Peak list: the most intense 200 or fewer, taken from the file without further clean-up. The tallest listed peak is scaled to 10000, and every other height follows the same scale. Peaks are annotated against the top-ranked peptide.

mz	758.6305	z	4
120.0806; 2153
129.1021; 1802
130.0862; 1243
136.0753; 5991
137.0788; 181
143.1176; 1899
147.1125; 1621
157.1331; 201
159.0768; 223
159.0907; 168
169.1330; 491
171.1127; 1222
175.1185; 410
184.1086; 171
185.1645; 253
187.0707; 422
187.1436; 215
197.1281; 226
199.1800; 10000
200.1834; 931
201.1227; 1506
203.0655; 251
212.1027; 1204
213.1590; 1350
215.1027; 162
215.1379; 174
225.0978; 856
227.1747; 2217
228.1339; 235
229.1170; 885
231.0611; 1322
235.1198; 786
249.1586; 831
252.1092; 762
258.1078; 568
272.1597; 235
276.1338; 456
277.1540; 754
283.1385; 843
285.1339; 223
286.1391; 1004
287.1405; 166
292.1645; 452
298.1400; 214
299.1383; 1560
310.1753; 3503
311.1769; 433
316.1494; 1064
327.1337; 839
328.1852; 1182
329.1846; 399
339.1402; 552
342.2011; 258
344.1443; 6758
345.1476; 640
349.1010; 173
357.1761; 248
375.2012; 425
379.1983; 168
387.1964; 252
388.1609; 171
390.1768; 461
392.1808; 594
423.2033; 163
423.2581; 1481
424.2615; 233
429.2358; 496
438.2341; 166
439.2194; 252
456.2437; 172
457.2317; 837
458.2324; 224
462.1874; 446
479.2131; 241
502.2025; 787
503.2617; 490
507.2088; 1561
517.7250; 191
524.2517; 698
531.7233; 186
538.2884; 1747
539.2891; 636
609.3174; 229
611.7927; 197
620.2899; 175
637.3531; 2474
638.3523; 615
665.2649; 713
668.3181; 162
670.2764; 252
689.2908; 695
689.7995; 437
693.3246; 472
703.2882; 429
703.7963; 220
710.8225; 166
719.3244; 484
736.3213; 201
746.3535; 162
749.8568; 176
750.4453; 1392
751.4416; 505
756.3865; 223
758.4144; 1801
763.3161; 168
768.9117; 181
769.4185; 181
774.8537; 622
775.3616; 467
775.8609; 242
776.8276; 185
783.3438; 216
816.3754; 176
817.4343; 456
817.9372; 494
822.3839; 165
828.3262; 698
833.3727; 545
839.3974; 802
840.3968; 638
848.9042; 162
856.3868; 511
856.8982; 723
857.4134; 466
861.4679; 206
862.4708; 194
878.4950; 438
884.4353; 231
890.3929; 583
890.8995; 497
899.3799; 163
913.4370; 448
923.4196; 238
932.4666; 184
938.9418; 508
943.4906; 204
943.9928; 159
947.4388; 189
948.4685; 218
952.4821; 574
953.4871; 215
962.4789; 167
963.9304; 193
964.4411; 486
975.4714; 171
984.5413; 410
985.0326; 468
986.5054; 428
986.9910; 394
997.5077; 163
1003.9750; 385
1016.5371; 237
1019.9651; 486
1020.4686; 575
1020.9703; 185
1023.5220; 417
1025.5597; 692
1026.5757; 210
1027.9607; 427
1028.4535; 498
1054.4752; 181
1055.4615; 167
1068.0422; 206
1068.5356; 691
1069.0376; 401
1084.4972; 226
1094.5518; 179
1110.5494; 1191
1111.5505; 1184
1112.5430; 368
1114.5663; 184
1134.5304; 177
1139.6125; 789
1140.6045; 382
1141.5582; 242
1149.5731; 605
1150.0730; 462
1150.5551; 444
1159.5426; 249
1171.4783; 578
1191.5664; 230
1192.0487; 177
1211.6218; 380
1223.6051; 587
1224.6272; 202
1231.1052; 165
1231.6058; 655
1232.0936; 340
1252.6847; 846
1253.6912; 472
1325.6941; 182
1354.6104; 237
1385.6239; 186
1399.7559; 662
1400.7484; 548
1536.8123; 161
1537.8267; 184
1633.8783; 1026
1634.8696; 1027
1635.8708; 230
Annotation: [(147.1125, "y1+"), (310.1753, "y2+"), (423.2581, "y3+"), (538.2884, "y4+"), (637.3531, "y5+"), (750.4453, "y6+"), (878.4950, "y7+"), (1025.5597, "y8+"), (1139.6125, "y9+"), (1252.6847, "y10+"), (1399.7559, "y11+"), (1536.8123, "y12+"), (768.9117, "y12++"), (1633.8783, "y13+"), (817.4343, "y13++"), (986.5054, "y16++"), (1068.0422, "y17++"), (1149.5731, "y18++"), (1231.1052, "y19++"), (227.1747, "b2+"), (342.2011, "b3+"), (457.2317, "b4+"), (816.3754, "b13++"), (129.1021, "y1-H2O+"), (130.0862, "y1-NH3+"), (292.1645, "y2-H2O+"), (861.4679, "y7-NH3+"), (439.2194, "b4-H2O+"), (199.1800, "a2+"), (429.2358, "a4+"), (184.1086, "int NP-CO"), (185.1645, "int IV-CO"), (201.1227, "int ID-CO"), (203.0655, "int DD-CO"), (212.1027, "int NP"), (213.1590, "int IV"), (215.1027, "int VD"), (225.0978, "int SH"), (228.1339, "int LN"), (229.1170, "int ID"), (231.0611, "int DD"), (235.1198, "int PH"), (249.1586, "int IY-CO"), (252.1092, "int HN"), (276.1338, "int FQ"), (277.1540, "int IY"), (285.1339, "int HF"), (299.1383, "int YY-CO"), (327.1337, "int YY"), (328.1852, "int IVD"), (339.1402, "int SHN"), (344.1443, "int IDD"), (375.2012, "int FLN"), (388.1609, "int YSH"), (390.1768, "int NFQ"), (392.1808, "int DIY"), (456.2437, "int QIVD"), (502.2025, "int YSHN"), (503.2617, "int LNFQ"), (507.2088, "int DDIY"), (120.0806, "immonium F"), (136.0753, "immonium Y"), (137.0788, "immonium Y isotope"), (200.1834, "a2+ isotope"), (311.1769, "y2+ isotope"), (345.1476, "int IDD isotope"), (424.2615, "y3+ isotope"), (458.2324, "b4+ isotope"), (539.2891, "y4+ isotope"), (638.3523, "y5+ isotope"), (769.4185, "y12++ isotope"), (817.9372, "y13++ isotope"), (862.4708, "y7-NH3+ isotope"), (1068.5356, "y17++ isotope"), (1069.0376, "y17++ 2nd isotope"), (1150.0730, "y18++ isotope"), (1231.6058, "y19++ isotope"), (1253.6912, "y10+ isotope"), (1400.7484, "y11+ isotope"), (1537.8267, "y12+ isotope"), (1634.8696, "y13+ isotope"), (1635.8708, "y13+ 2nd isotope")]
Candidates, best first:
#1 IIDDIYYYSHNPHFLNFQIVDIYK with an M+1 precursor [65%]
#2 IIDDIYYYSHN[+0.9840]PHFLNFQIVDIYK [20%]
From protein: hydroxyethylthiazole kinase (PF3D7_1239600, Q8I527)
Residues: 277-300
Observed mass: 3030.493 Da (M+1 peak)

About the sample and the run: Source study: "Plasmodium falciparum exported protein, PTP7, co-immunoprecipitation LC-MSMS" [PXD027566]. The analysed material came from Plasmodium falciparum 3D7. Trophozoite-infected RBCs lysed in 1% Triton X-100; GFP-Trap pull-down; on-bead elution with formic acid/trifluoroethanol, TCEP reduction, trypsin digestion; ESI LC-MS/MS on Q Exactive HF. Sample details: material: infected red blood cells, mid-trophozoite stage; genotype: PTP7-GFP endogenous tag; treatment: GFP-Trap pull-down of PTP7-GFP; time: mid-trophozoite stage; medium: RPMI 1640 with human serum and AlbuMAX II, human red blood cells; extract: co-immunoprecipitation eluate (GFP-Trap). Digested with trypsin. These spectra were measured on Q Exactive HF.